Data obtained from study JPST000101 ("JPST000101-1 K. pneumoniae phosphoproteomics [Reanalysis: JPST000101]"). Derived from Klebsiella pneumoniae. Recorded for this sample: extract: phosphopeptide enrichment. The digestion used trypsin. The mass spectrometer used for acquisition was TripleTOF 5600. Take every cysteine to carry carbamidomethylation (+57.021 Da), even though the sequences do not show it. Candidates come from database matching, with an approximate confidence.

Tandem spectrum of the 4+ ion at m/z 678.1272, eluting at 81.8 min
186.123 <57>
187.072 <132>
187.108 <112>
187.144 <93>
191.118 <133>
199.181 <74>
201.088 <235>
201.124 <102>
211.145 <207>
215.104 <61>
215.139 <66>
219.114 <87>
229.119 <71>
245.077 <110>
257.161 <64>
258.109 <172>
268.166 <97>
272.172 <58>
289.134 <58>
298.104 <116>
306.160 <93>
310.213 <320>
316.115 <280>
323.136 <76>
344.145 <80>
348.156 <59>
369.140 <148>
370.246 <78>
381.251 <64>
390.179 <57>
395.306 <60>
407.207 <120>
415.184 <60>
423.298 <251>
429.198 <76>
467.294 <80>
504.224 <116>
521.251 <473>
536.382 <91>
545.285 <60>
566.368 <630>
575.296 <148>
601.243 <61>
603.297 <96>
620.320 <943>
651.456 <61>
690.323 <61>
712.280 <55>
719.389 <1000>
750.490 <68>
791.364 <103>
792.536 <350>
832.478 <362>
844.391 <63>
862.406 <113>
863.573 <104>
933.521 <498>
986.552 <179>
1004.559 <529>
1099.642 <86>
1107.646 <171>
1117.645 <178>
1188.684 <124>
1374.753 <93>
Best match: AGKPLVIIAEDVEGEALATLVVNTMR (99%)
Modifications: none; Formula: C119H205N31O38S; Calculated monoisotopic mass: 2708.4783 Da; Explained intensity: 83%; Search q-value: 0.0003; Measured neutral mass: 2708.480 Da
Ion assignments: 186.123 = int GK, 187.072 = int EG, 187.108 = int DV-CO, 187.144 = int TL-CO, 201.088 = int AE, 201.124 = int VE-CO, 211.145 = int PL, 215.104 = int DV, 215.139 = int TL, 229.119 = int VE, 245.077 = int ED, 257.161 = b3, 258.109 = int GEA, 289.134 = y2-NH3, 298.104 = int AED-H2O, 306.160 = y2, 310.213 = int PLV, 316.115 = int AED, 344.145 = int EDV, 390.179 = y3-NH3, 407.207 = y3, 415.184 = int AEDV, 423.298 = int PLVI, 429.198 = int IAED, 467.294 = b5, 504.224 = y4-NH3, 521.251 = y4, 536.382 = int PLVII, 566.368 = b6, 603.297 = y5-NH3, 620.320 = y5, 719.389 = y6, 792.536 = b8, 832.478 = y7, 863.573 = b9, 933.521 = y8, 986.552 = y9-H2O, 1004.559 = y9, 1107.646 = b11, 1117.645 = y10, 1188.684 = y11, 1374.753 = y13